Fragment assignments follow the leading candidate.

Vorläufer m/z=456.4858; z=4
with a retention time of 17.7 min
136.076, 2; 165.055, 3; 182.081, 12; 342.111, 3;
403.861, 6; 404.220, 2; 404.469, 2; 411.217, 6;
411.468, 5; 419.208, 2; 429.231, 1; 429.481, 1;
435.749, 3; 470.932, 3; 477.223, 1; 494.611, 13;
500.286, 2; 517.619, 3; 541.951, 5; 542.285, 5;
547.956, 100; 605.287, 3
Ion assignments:
ion	m/z
y1	182.081
y2	342.111
y8++	477.223
b8++	435.749
b13+++	470.932
b14+++	494.611
b15+++	547.956
imm(Y)	136.076
Peptide: ASRKRGVDPTKDVAC[Carbamidomethyl]Y - highly likely
Elemental formula: C76H127N25O25S
Precursor error: -0.8 ppm
Cleavages seen: 4 of 15
Species: Chlamydomonas reinhardtii
Measured neutral mass: 1821.914 Da

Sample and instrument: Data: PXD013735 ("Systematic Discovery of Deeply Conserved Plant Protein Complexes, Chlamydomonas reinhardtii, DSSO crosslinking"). Sample organism: Chlamydomonas reinhardtii. Conditions of this sample: run type: fraction series; strain: UTEX 90; material: whole-cell native extract; treatment: DSSO crosslinking (0.5 mM, 1 hour); extract: size exclusion chromatography fraction of native extract; fraction: SEC fraction 15. Digestion was done with chymotrypsin. The instrument in this experiment was Orbitrap Fusion Lumos; ions were fragmented by CID.